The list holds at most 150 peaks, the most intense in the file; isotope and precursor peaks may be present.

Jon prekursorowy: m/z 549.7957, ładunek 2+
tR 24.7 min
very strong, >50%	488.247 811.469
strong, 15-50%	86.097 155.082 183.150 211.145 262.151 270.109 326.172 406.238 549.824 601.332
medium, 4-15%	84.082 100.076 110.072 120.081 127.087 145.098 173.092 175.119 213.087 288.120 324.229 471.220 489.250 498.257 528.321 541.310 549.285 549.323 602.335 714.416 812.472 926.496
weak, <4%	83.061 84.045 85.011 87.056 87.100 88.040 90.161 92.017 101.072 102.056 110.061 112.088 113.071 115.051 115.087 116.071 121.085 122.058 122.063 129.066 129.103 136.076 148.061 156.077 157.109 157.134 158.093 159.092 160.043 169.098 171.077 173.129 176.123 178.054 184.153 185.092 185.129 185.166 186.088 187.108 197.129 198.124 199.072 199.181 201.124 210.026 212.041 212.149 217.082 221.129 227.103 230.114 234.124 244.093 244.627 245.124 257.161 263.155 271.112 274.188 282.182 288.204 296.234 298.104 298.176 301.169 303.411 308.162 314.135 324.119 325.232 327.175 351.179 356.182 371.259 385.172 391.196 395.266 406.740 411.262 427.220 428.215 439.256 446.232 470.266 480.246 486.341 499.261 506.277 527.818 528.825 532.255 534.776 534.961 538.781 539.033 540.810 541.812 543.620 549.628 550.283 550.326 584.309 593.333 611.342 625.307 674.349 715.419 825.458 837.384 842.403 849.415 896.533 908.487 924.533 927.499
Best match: ATDPLIPESR
Chance of being right: 99%
Elemental formula: C47H79N13O17
Monoisotopic mass: 1097.5717 Da
Share of listed intensity explained: 74%
Bonds covered: 8 of 9
Taxon: Candidatus Nitrospira
Neutral mass: 1097.577 Da
Stretches of unproven order: A1-T2
Fragment matches:
| m/z | ion |
|---|---|
| 84.05 | immonium E-H2O |
| 86.10 | immonium L/I |
| 87.10 | immonium L/I isotope |
| 88.04 | immonium D |
| 102.06 | immonium E |
| 112.09 | immonium R-NH3 |
| 145.10 | a2+ |
| 155.08 | b2-H2O+ |
| 157.11 | y1-H2O+ |
| 158.09 | y1-NH3+ |
| 173.09 | b2+ |
| 175.12 | y1+ |
| 176.12 | y1+ isotope |
| 183.15 | internal-PL-CO |
| 184.15 | internal-PL-CO isotope |
| 185.09 | internal-DP-CO |
| 199.07 | internal-TD-H2O |
| 211.15 | internal-PL |
| 212.15 | internal-PL isotope |
| 213.09 | internal-DP |
| 217.08 | internal-TD |
| 227.10 | internal-PE |
| 245.12 | y2-NH3+ |
| 262.15 | y2+ |
| 263.16 | y2+ isotope |
| 270.11 | b3-H2O+ |
| 271.11 | b3-H2O+ isotope |
| 288.12 | b3+ |
| 301.17 | y5++ |
| 314.14 | internal-TDP |
| 324.23 | internal-PLI |
| 325.23 | internal-PLI isotope |
| 326.17 | internal-DPL |
| 327.18 | internal-DPL isotope |
| 385.17 | b4+ |
| 391.20 | y3+ |
| 406.24 | y7++ |
| 406.74 | y7++ isotope |
| 427.22 | internal-TDPL |
| 439.26 | internal-DPLI |
| 470.27 | a5+ |
| 471.22 | y4-NH3+ |
| 480.25 | b5-H2O+ |
| 488.25 | y4+ |
| 489.25 | y4+ isotope |
| 498.26 | b5+ |
| 499.26 | b5+ isotope |
| 550.33 | internal-PLIPE |
| 584.31 | y5-NH3+ |
| 593.33 | b6-H2O+ |
| 601.33 | y5+ |
| 602.34 | y5+ isotope |
| 611.34 | b6+ |
| 714.42 | y6+ |
| 715.42 | y6+ isotope |
| 811.47 | y7+ |
| 812.47 | y7+ isotope |
| 908.49 | y8-H2O+ |
| 926.50 | y8+ |
| 927.50 | y8+ isotope |

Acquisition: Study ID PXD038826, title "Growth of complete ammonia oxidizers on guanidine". Species: Candidatus Nitrospira inopinata. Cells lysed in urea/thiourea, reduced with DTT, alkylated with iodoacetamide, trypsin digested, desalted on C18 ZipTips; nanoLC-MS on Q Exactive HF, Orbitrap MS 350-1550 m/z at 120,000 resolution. Digestion of the proteins employed trypsin. Recorded with HCD fragmentation (instrument: Q Exactive HF).